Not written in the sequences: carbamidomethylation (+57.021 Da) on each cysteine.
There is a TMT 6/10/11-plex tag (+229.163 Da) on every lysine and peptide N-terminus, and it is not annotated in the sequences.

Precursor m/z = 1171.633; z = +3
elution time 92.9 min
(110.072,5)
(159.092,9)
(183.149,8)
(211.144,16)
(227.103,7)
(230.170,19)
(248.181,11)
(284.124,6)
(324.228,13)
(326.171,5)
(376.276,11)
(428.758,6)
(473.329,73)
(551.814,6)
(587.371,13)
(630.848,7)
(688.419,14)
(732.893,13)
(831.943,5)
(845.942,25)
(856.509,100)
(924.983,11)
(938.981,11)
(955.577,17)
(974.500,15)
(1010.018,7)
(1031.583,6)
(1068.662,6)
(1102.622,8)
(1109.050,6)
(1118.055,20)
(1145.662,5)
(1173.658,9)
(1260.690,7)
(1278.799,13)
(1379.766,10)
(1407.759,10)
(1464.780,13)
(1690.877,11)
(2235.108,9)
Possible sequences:
1. DRFQAALAASFGPEWAATDPLLVPATNPK (99%)
Mods: only the fixed ones
Monoisotopic mass: 3511.8869 Da
Bond coverage: 18 of 28
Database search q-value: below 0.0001
Measured neutral mass: 3511.877 Da
Assignments: {"376.28": "y1", "473.33": "y2", "587.37": "y3", "688.42": "y4", "856.51": "y6", "428.76": "y6^2", "955.58": "y7", "1068.66": "y8", "1278.80": "y10", "1031.58": "b7", "1102.62": "b8", "551.81": "b8^2", "1173.66": "b9", "1260.69": "b10", "630.85": "b10^2", "1407.76": "b11", "1464.78": "b12", "732.89": "b12^2", "1690.88": "b14", "845.94": "b14^2", "938.98": "b15^2", "974.50": "b16^2", "1010.02": "b17^2", "2235.11": "b19", "1118.06": "b19^2", "1109.05": "b19-18^2", "1145.66": "a9", "1379.77": "a11", "183.15": "internal PL-28", "211.14": "internal PL", "227.10": "internal PE", "284.12": "internal GPE", "324.23": "internal PLL", "326.17": "internal DPL", "159.09": "imm W", "230.17": "intact tag"}

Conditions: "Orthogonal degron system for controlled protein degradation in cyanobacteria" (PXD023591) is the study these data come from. Sample organism: Synechococcus elongatus PCC 7942 = FACHB-805. Acetone precipitation, TFE-assisted reduction/alkylation, trypsin/LysC digestion, C18 StageTip cleanup, TMT labelling and pooling; nanoLC C18 125-min gradient on Q Exactive HF-X, top-15 HCD DDA. Conditions of this sample: strain: PCC 7942; method: TMT labelling, nanoLC-MS/MS Q Exactive HF-X, HCD DDA; mixed conditions: uninduced, 2 h induced, 4 h induced degron system (3 replicates each). The proteins were cleaved with trypsin.